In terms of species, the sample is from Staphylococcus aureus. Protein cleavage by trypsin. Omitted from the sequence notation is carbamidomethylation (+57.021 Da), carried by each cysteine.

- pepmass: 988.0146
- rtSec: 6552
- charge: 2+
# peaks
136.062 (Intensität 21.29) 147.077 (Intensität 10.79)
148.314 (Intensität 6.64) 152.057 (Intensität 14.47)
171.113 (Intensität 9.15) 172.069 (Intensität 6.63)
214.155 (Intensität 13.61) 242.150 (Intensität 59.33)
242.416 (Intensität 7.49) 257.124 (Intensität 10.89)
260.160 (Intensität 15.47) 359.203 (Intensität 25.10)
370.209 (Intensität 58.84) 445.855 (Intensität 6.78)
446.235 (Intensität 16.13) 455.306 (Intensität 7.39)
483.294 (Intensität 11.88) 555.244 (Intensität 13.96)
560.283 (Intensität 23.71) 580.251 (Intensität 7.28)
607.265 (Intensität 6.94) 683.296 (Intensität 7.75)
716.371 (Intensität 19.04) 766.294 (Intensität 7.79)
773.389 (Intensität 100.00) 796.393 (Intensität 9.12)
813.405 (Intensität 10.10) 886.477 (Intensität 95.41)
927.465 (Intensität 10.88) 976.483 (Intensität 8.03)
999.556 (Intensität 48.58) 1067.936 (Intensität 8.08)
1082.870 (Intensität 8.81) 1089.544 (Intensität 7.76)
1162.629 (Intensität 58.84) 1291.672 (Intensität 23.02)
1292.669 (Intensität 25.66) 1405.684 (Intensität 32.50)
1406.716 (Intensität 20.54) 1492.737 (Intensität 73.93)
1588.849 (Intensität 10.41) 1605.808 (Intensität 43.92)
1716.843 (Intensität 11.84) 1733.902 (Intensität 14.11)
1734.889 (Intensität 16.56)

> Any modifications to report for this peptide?
No modifications to list.

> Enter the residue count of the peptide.
The peptide is 18 residues long.

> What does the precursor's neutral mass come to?
1974.015 Da, i.e. (m/z − 1.00728) × 2.

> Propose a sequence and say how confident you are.
LQQLSNEYILGGVNSPSR
Estimated probability: 0.99

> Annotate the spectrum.
* 359.203 = y3
* 446.235 = y4
* 560.283 = y5
* 716.371 = y7
* 773.389 = y8
* 886.477 = y9
* 999.556 = y10
* 1162.629 = y11
* 1291.672 = y12
* 1405.684 = y13
* 1492.737 = y14
* 1605.808 = y15
* 1733.902 = y16
* 242.150 = b2
* 370.209 = b3
* 483.294 = b4
* 813.405 = b7
* 976.483 = b8
* 1089.544 = b9
* 1716.843 = y16-NH3
* 796.393 = b7-NH3
* 214.155 = a2
* 171.113 = internal LG
* 257.124 = internal QQ
* 1292.669 = y12 isotope

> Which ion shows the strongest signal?
m/z 773.389 corresponds to y8, i.e. the last 8 residues (GGVNSPSR), charge 1+.

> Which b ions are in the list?
b2, b3, b4, b7, b8 and b9.

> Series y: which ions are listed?
y3, y4, y5, y7, y8, y9, y10, y11, y12, y13, y14, y15 and y16.